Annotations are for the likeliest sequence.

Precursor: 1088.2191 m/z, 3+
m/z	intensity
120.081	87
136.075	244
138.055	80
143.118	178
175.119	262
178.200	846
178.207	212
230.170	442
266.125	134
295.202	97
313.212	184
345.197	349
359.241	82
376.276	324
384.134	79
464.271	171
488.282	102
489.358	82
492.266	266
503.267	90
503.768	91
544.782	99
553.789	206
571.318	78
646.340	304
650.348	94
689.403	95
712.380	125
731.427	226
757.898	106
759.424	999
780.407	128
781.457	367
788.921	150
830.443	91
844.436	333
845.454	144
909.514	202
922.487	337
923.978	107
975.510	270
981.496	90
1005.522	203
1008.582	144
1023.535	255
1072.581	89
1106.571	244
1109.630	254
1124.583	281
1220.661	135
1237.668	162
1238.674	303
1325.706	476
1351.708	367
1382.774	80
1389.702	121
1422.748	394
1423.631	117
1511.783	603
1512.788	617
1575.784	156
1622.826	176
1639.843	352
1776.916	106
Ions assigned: [(175.119, "y1"), (359.241, "y3"), (488.282, "y4"), (845.454, "y7"), (1072.581, "y9"), (1389.702, "y12"), (1575.784, "y13"), (345.197, "b1"), (492.266, "b2"), (646.340, "b4"), (759.424, "b5"), (922.487, "b6"), (1023.535, "b7"), (1124.583, "b8"), (1237.668, "b9"), (1351.708, "b10"), (1422.748, "b11"), (780.407, "b12^2+"), (844.436, "b13^2+"), (571.318, "y5-CH4SO"), (781.457, "y7-CH4SO"), (909.514, "y8-CH4SO"), (1008.582, "y9-CH4SO"), (1109.630, "y10-CH4SO"), (1238.674, "y11-CH4SO"), (1325.706, "y12-CH4SO"), (1511.783, "y13-CH4SO"), (1639.843, "y14-CH4SO"), (1005.522, "b7-H2O"), (1106.571, "b8-H2O"), (464.271, "a2"), (731.427, "a5"), (266.125, "int. HQ"), (120.081, "F immonium"), (136.075, "Y immonium"), (230.170, "cleaved tag"), (1512.788, "y13-CH4SO isotope")]
Best hit: [+229.1629]-DFPGIYTTINAHQWSETVQPIM[+15.9949]EALR
Confidence: firm, 99%
Molecular formula: C144[13C]4H225N36[15N]O44S
Bond coverage: 18 of 25
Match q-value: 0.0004
Protein: COP9 signalosome complex subunit 8 (Cops8, Q8VBV7)
Residues the ladder does not order: P3-G4, S15-T17, V18-Q19, P20-M22, A24-L25

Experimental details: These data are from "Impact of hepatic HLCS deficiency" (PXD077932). Sample source (organism): Mus musculus. Conditions of this sample: run type: fraction series; material: liver; genotype: Hlcs floxed; time: 24 h fasted; tmt mix: eGFP-injected control and iCre-injected Hlcs liver knockout; fraction: 7. The digesting enzyme was trypsin. Note that the data were acquired on Orbitrap Fusion Lumos with HCD fragmentation.